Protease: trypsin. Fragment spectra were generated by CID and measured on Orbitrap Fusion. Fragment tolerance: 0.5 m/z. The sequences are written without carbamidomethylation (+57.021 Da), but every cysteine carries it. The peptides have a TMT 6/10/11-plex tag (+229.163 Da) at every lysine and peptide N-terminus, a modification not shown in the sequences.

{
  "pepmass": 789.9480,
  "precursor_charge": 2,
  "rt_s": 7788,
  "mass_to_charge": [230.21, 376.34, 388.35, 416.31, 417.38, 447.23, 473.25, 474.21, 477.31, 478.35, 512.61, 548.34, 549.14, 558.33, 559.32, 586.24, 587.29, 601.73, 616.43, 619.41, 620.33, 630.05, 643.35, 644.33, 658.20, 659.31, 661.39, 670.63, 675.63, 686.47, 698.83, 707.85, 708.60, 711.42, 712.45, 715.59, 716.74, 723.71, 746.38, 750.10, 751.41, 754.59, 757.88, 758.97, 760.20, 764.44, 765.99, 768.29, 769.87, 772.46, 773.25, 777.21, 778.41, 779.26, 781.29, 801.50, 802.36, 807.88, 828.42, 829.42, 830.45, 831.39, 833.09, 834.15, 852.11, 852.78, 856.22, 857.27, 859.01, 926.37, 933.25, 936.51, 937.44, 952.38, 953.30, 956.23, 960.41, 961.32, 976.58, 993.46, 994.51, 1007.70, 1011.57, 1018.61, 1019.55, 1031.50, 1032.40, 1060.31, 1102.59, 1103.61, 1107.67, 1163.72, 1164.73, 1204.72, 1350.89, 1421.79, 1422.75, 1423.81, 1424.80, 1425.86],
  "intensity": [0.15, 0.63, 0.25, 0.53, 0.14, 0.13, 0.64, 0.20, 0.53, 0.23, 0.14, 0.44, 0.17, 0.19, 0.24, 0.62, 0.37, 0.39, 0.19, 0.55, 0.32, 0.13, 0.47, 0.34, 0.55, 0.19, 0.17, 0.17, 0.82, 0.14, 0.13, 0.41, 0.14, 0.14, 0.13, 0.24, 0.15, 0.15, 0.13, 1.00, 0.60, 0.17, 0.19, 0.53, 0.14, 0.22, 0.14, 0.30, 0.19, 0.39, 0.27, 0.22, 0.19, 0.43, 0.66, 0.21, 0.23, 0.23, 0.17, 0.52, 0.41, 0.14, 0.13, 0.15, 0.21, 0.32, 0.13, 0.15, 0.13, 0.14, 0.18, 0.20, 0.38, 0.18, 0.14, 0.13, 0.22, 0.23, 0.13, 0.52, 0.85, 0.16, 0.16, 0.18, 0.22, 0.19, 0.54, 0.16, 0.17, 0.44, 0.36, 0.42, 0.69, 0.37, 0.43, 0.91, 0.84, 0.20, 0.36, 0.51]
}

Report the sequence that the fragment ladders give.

Taking the precursor at m/z 789.9480 with its charge of 2+, we get a neutral mass of 1577.881 Da.

Here is the y series, read from the C-terminus and starting from water plus a proton (19.018):
y1 376.34: +357.32 = K(+229.16)
y2 477.31: +100.97 = T
y3 548.34: +71.03 = A
y4 619.41: +71.07 = A
y6 936.51: +317.10 = possibly M + W (order not shown)
y7 993.46: +56.95 = G
y9 1163.72: +170.26 = possibly A + V, or G + L/I (order not shown)
Last y ion to MH+: 415.17 = W with the terminal +229.16

b series, N-terminal residue first, counted from a proton (1.007):
b1 416.31: +415.30 = W with the terminal +229.16
b2 473.25: +56.94 = G
b3 586.24: +112.99 = L/I
b4 643.35: +57.11 = G
b5 829.42: +186.07 = W
b6 960.41: +130.99 = M
b7 1031.50: +71.09 = A
b8 1102.59: +71.09 = A
MH+ - H2O - last b ion: 458.29 = possibly K(+229.16) + T (order not shown)

WGLGWMAATK, calculated mass 1577.879 Da, is the peptide that was matched. The mass differences alone cannot distinguish L from I.

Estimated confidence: high, 99%
Marked peaks:
m/z 376.34: y(1) +K
m/z 477.31: y(2) +T
m/z 548.34: y(3) +A
m/z 619.41: y(4) +A
m/z 936.51: y(6) +WM
m/z 993.46: y(7) +G
m/z 1163.72: y(9) +GL
m/z 416.31: b(1) +W
m/z 473.25: b(2) +G
m/z 586.24: b(3) +L
m/z 643.35: b(4) +G
m/z 829.42: b(5) +W
m/z 960.41: b(6) +M
m/z 1031.50: b(7) +A
m/z 1102.59: b(8) +A
m/z 558.33: a(3)
m/z 781.29: precursor-H2O++
m/z 417.38: b(1) isotope
m/z 474.21: b(2) isotope
m/z 478.35: y(2) isotope
m/z 549.14: y(3) isotope